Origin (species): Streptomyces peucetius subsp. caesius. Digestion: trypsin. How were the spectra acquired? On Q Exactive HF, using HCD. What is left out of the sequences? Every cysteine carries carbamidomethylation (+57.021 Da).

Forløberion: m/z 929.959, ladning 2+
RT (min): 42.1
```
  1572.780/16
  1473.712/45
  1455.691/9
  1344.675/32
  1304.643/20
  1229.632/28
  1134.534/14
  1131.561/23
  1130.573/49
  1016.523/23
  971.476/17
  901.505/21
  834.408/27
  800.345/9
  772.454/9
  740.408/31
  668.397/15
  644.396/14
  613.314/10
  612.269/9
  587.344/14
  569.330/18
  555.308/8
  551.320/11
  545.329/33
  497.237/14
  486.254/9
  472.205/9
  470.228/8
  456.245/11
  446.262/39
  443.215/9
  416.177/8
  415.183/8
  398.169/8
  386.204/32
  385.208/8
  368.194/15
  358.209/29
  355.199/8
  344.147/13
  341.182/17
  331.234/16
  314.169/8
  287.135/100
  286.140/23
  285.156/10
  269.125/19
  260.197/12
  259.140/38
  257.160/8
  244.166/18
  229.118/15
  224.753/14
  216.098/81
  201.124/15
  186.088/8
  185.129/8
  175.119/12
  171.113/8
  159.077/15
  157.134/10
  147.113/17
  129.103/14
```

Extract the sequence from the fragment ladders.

Since the precursor at m/z 929.959 has charge 2+, its neutral mass is 1857.903 Da.

With water plus a proton (19.018) as the starting point, the y ladder from the C-terminus reads:
y1 147.113: +128.095 = K
y2 260.197: +113.084 = L/I
y3 331.234: +71.037 = A
y4 446.262: +115.028 = D
y5 545.329: +99.067 = V
y6 644.396: +99.067 = V
y7 772.454: +128.058 = Q
y8 901.505: +129.051 = E
y9 1016.523: +115.018 = D
y10 1130.573: +114.050 = N
y11 1229.632: +99.059 = V
y12 1344.675: +115.043 = D
y13 1473.712: +129.037 = E
y14 1572.780: +99.068 = V
Subtracting the last y ion from MH+: 286.13 = an unassigned stretch

For the b series, read from the N-terminus and start from a proton (1.007):
b2 159.077: +158.070 = a gap that may be A + S, or G + T (this step gives no order)
b3 216.098: +57.021 = G
b4 287.135: +71.037 = A
b5 386.204: +99.069 = V

Putting the steps together: <158.070>GAVEDVNDEQVVDALK. This is not a full sequence. L stands for leucine or isoleucine, which have the same mass.

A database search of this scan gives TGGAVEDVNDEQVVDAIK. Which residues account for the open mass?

TG weighs 158.069, for the gap of 158.070.
Total: 1857.896 Da calculated, 1857.903 Da from the precursor.

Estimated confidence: 0.99
What each peak is: b4 (287.135) | b3 (216.098) | y10 (1130.573) | y13 (1473.712) | y4 (446.262) | a4 (259.140) | y5 (545.329) | b5 (386.204) | y12 (1344.675) | a5 (358.209) | y11 (1229.632) | internal VDA (286.140) | y9 (1016.523) | y8 (901.505) | b4-H2O (269.125) | y1 (147.113) | y3 (331.234) | y14 (1572.780) | internal VE (229.118) | b2 (159.077) | b5-H2O (368.194) | internal VE-CO (201.124) | y6 (644.396) | y1-H2O (129.103) | b6-H2O (497.237) | internal VED (344.147) | y2 (260.197) | internal EQVV (456.245) | internal GGAV (285.156) | b7-H2O (612.269) | y13-H2O (1455.691) | y7 (772.454) | internal DEQV (472.205) | internal VVDA (385.208) | internal AVED (415.183) | internal AV (171.113) | internal GGA (186.088)
Likely co-fragmented peptide: AIEEIGLYHPTYNPSR/2 at m/z 930.47, with y1 (175.119) | b2 (185.129) | b3 (314.169) | b4 (443.215) | y7 (834.408) | y8 (971.476) | y9 (1134.534) | y11 (1304.643)